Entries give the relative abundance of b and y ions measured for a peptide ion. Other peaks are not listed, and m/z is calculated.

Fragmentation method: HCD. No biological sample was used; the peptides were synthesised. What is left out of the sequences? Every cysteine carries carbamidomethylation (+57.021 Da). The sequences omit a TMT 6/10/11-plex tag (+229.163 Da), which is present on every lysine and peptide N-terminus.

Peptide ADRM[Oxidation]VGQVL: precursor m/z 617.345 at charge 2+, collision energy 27
551.797, 100 [b8++]
416.234, 29 [b2+]
502.263, 24 [b7++]
572.335, 19 [b3+]
818.455, 12 [y7+]
231.170, 11 [y2+]
438.234, 7 [b6++]
301.207, 6 [b1+]
409.723, 6 [b5++]
360.189, 4 [b4++]
933.482, 4 [y8+]
1003.519, 4 [b7+]
132.102, 2 [y1+]
875.461, 2 [b6+]

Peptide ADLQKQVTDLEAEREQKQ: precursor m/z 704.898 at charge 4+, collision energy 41
416.234, 100 [b2+]
729.422, 93 [b9++]
680.375, 65 [y9++]
571.850, 56 [b6++]
507.821, 41 [b5++]
559.312, 41 [y7++]
459.272, 32 [y5++]
657.377, 27 [b4+]
621.385, 26 [b7++]
504.334, 25 [y2+]
301.207, 23 [b1+]
529.318, 23 [b3+]
632.393, 21 [y3+]
850.485, 20 [b11++]
761.435, 19 [y4+]
788.412, 16 [y11++]
801.120, 16 [y16+++]
785.964, 15 [b10++]
671.908, 11 [b8++]
837.947, 9 [y12++]
839.462, 8 [y17+++]
147.076, 6 [y1+]
737.889, 6 [y10++]
763.425, 6 [y15+++]
686.053, 5 [b14+++]
886.004, 5 [b12++]
901.976, 5 [y13++]
623.833, 4 [y8++]
720.739, 4 [y14+++]
950.525, 4 [b13++]
1117.616, 4 [y7+]
1246.659, 4 [y8+]
1359.743, 4 [y9+]
1575.818, 4 [y11+]
523.793, 2 [y6++]
917.537, 2 [y5+]
1674.886, 2 [y12+]

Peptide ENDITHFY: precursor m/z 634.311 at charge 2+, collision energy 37
588.283, 100 [b3+]
802.414, 79 [b5+]
701.367, 48 [b4+]
329.150, 6 [y2+]
359.213, 6 [b1+]
470.240, 6 [b6++]
182.081, 4 [y1+]
466.208, 4 [y3+]
473.256, 4 [b2+]
939.473, 3 [b6+]
543.775, 1 [b7++]

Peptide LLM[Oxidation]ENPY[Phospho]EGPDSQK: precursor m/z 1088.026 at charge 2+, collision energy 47
343.254, 100 [b1+]
456.338, 53 [b2+]
376.276, 34 [y1+]
591.366, 34 [y3+]
860.468, 13 [y6+]
504.334, 10 [y2+]
803.446, 7 [y5+]
603.374, 3 [b3+]
989.510, 3 [y7+]
706.393, 2 [y4+]
732.416, 2 [b4+]
846.459, 1 [b5+]

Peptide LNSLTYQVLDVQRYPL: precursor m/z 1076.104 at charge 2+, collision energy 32
775.446, 100 [y6+]
880.499, 60 [b13++]
962.031, 58 [b14++]
1376.762, 46 [b10+]
343.254, 42 [b1+]
657.413, 37 [b4+]
758.461, 37 [b5+]
1049.583, 33 [b7+]
544.329, 27 [b3+]
457.297, 24 [b2+]
1148.651, 24 [b8+]
1494.795, 24 [y12+]
890.473, 22 [y7+]
229.155, 21 [y2+]
921.524, 21 [b6+]
1003.557, 18 [y8+]
1393.747, 17 [y11+]
1102.625, 15 [y9+]
1230.684, 15 [y10+]
1261.735, 13 [b9+]
676.378, 12 [y5+]
1808.954, 12 [y15+]
548.319, 11 [y4+]
1010.557, 11 [b15++]
1694.911, 9 [y14+]
392.218, 7 [y3+]
1475.831, 7 [b11+]
1607.879, 6 [y13+]

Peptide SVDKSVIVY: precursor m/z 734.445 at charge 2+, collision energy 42
537.832, 100 [b6++]
488.297, 97 [b5++]
531.298, 69 [b3+]
594.374, 34 [b7++]
317.202, 21 [b1+]
444.781, 16 [b4++]
888.555, 11 [b4+]
416.271, 10 [b2+]
643.908, 7 [b8++]
975.588, 7 [b5+]
937.592, 6 [y6+]
182.081, 4 [y1+]
1074.656, 4 [b6+]
281.150, 3 [y2+]
1052.619, 2 [y7+]
1187.740, 1 [b7+]

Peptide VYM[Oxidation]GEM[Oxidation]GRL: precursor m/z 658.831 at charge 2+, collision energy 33
329.239, 100 [b1+]
825.401, 26 [b5+]
492.302, 19 [b2+]
593.283, 19 [b8++]
639.337, 16 [b3+]
345.224, 13 [y3+]
492.260, 13 [y4+]
988.423, 13 [y8+]
678.324, 10 [y6+]
696.359, 6 [b4+]
132.102, 3 [y1+]
288.203, 3 [y2+]
972.437, 3 [b6+]

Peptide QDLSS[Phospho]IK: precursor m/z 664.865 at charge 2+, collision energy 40
473.256, 100 [b2+]
376.276, 90 [y1+]
489.360, 37 [y2+]
586.340, 34 [b3+]
358.229, 28 [b1+]
673.372, 15 [b4+]
743.390, 8 [y4+]

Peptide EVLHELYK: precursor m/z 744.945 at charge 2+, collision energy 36
458.281, 100 [b2+]
571.365, 92 [b3+]
376.276, 91 [y1+]
359.213, 85 [b1+]
918.525, 81 [y5+]
652.423, 73 [y3+]
539.339, 62 [y2+]
781.466, 56 [y4+]
837.467, 55 [b5+]
1031.609, 47 [y6+]
708.424, 36 [b4+]
950.551, 34 [b6+]
459.766, 13 [y5++]

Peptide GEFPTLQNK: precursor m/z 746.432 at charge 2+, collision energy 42
416.234, 100 [b2+]
376.276, 47 [y1+]
563.303, 44 [b3+]
490.319, 29 [y2+]
929.562, 24 [y6+]
287.192, 22 [b1+]
618.377, 20 [y3+]
761.403, 16 [b5+]
731.461, 12 [y4+]
660.355, 8 [b4+]
832.509, 7 [y5+]
1002.546, 7 [b7+]
1076.630, 4 [y7+]
1116.589, 3 [b8+]

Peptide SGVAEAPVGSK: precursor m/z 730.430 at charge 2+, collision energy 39
716.450, 100 [y5+]
673.372, 88 [b5+]
744.409, 60 [b6+]
520.329, 50 [y3+]
473.292, 45 [b3+]
544.329, 39 [b4+]
787.488, 36 [y6+]
374.224, 35 [b2+]
376.276, 23 [y1+]
317.202, 19 [b1+]
987.567, 18 [y8+]
463.308, 16 [y2+]
916.530, 12 [y7+]
940.530, 10 [b8+]
619.398, 9 [y4+]
841.462, 7 [b7+]
1143.657, 6 [y10+]
997.552, 5 [b9+]
1084.584, 2 [b10+]
1086.636, 2 [y9+]
358.729, 1 [y5++]

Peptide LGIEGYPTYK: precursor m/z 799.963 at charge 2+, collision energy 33
737.440, 100 [y4+]
862.487, 52 [b6+]
642.402, 37 [b4+]
343.254, 36 [b1+]
957.524, 34 [y6+]
376.276, 33 [y1+]
513.360, 27 [b3+]
400.276, 25 [b2+]
699.424, 25 [b5+]
1256.672, 20 [y9+]
1086.567, 19 [y7+]
539.339, 15 [y2+]
900.503, 10 [y5+]
640.387, 6 [y3+]
1223.651, 6 [b9+]
1060.588, 5 [b8+]
1199.651, 3 [y8+]
959.540, 2 [b7+]

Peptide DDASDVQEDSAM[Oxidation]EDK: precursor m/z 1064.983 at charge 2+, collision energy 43
733.320, 100 [b5+]
460.224, 78 [b2+]
376.276, 77 [y1+]
345.197, 29 [b1+]
531.261, 18 [b3+]
491.303, 17 [y2+]
832.389, 17 [b6+]
618.293, 13 [b4+]
960.447, 12 [b7+]
620.345, 11 [y3+]
1204.517, 10 [b9+]
1089.490, 6 [b8+]
1291.549, 2 [b10+]
1362.586, 1 [b11+]

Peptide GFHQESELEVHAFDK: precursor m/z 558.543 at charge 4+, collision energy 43
376.276, 100 [y1+]
434.260, 89 [b2+]
571.319, 61 [b3+]
709.408, 53 [y4+]
638.371, 52 [y3+]
522.751, 44 [b7++]
350.192, 40 [b4++]
414.714, 40 [b5++]
491.303, 37 [y2+]
287.192, 35 [b1+]
458.230, 23 [b6++]
286.163, 16 [b3++]
579.293, 15 [b8++]
846.467, 13 [y5+]
423.737, 10 [y5++]
643.814, 8 [b9++]
828.420, 6 [b5+]
699.378, 5 [b4+]
1044.495, 3 [b7+]